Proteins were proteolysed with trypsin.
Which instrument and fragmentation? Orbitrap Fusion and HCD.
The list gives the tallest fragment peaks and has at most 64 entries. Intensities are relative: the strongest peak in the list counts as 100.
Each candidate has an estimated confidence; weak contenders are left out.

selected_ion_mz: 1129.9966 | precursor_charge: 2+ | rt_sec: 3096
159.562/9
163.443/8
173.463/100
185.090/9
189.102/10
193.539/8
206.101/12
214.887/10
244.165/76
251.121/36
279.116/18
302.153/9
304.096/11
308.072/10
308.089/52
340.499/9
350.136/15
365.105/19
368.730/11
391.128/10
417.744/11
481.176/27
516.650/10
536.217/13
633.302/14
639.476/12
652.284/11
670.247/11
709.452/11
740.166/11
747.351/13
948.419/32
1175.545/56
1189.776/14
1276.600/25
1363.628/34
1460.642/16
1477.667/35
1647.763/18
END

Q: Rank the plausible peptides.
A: MFSDMGLNSTGGLSNNSNGMPK - confident, 99%

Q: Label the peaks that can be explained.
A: 244.17 -> y2, 1175.55 -> y12, 251.12 -> a2, 1477.67 -> y15, 1363.63 -> y14, 948.42 -> y9, 481.18 -> b4, 1276.60 -> y13, 279.12 -> b2, 1647.76 -> y17, 1460.64 -> y15-NH3, 350.14 -> int FSD, 633.30 -> y6, 747.35 -> y7, 304.10 -> int DMG, 391.13 -> int SDMG, 302.15 -> int MGL

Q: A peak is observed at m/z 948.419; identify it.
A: m/z 948.419: y9, the last 9 residues (SNNSNGMPK), charge 1+.

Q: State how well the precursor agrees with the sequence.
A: From the calculated m/z, 1129.9956, an error of +0.9 ppm follows.